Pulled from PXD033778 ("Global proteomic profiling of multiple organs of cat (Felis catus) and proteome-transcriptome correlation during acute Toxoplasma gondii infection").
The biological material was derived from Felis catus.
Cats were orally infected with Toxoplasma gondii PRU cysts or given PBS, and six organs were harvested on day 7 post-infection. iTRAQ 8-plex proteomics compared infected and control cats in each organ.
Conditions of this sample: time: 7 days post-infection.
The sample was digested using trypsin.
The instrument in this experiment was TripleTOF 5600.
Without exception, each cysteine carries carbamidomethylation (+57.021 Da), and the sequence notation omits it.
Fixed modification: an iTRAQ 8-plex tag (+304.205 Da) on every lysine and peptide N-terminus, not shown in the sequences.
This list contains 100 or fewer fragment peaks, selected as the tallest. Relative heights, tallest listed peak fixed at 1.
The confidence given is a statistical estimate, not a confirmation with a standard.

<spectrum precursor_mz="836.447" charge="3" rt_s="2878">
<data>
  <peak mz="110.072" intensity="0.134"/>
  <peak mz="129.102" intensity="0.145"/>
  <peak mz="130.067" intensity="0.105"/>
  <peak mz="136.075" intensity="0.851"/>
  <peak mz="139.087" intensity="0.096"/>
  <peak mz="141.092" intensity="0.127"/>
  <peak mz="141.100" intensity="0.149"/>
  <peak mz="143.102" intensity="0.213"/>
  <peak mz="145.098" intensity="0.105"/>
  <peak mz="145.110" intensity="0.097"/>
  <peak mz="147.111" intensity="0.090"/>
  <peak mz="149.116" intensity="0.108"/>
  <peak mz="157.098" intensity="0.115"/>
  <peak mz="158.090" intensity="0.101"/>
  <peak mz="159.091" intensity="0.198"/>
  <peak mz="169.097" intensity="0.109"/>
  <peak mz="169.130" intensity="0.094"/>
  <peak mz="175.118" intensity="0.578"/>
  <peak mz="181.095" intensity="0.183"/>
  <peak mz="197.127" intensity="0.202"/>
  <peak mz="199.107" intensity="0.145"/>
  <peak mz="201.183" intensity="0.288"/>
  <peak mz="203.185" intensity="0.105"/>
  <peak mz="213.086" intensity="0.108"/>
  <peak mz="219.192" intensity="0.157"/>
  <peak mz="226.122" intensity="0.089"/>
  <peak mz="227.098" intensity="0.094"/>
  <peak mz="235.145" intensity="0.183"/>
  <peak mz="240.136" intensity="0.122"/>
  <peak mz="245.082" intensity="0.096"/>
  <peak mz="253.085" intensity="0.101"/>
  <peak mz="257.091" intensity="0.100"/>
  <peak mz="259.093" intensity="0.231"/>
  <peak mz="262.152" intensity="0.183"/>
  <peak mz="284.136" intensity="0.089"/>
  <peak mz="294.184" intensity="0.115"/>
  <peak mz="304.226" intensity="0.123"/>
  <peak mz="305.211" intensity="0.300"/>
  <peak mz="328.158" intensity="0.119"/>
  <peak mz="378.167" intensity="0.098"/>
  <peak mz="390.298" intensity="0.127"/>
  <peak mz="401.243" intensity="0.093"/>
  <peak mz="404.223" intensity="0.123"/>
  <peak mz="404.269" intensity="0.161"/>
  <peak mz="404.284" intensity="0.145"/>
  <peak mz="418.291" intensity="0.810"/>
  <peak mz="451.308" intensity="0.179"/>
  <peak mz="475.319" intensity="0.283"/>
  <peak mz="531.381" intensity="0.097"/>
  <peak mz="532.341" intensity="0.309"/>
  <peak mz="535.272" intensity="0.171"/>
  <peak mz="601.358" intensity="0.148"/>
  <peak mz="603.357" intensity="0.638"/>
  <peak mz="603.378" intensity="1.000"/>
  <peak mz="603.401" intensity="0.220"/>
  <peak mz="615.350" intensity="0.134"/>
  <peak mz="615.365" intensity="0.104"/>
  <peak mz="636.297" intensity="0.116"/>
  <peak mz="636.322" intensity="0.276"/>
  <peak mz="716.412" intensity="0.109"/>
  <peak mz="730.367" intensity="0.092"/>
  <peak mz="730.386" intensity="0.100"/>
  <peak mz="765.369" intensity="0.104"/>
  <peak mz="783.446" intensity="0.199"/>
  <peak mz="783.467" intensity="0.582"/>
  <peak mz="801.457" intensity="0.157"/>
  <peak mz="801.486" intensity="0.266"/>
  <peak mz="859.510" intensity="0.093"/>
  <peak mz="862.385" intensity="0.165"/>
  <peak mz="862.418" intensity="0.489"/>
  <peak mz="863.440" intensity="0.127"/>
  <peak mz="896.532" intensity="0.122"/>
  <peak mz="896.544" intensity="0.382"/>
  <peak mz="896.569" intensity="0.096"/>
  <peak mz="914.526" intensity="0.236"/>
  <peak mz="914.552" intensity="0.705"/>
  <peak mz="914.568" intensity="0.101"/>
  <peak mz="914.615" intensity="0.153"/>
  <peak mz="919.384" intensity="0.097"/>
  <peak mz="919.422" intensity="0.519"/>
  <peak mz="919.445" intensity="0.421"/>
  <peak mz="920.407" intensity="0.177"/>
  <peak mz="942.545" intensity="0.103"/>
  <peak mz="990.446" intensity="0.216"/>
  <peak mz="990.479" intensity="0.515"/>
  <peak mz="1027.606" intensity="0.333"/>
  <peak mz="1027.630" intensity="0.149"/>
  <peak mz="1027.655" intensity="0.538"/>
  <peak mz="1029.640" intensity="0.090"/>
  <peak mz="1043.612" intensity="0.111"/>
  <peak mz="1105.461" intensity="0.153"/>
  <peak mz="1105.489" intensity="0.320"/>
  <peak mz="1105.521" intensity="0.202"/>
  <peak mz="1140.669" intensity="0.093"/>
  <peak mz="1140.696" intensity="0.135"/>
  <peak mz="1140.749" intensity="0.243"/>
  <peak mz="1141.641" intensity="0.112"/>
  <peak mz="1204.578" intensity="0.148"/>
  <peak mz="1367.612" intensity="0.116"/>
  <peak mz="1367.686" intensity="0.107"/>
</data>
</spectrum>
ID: IGQPTLLLYVDAGPETMTQR
Posterior probability: 99%
Modifications: only the fixed ones | Elemental formula: C104[13C]7H183N28[15N]O34S | Theoretical neutral mass: 2506.3408 Da | Backbone bonds with an ion: 17 of 19 | Residues the ladder does not order: P4-T5, T18-Q19
Identified fragments:
136.075 Imm-Y
158.090 y1-NH3
175.118 y1
199.107 internal PT
226.122 internal QP
378.167 internal YVD
390.298 a1
404.223 y3
418.291 b1
475.319 b2
535.272 y4
603.378 b3
636.322 y5
765.369 y6
783.467 b5-H2O
801.486 b5
862.418 y7
896.544 b6-H2O
914.568 b6
919.422 y8
990.479 y9
1027.655 b7
1105.489 y10
1140.749 b8
1204.578 y11
1367.612 y12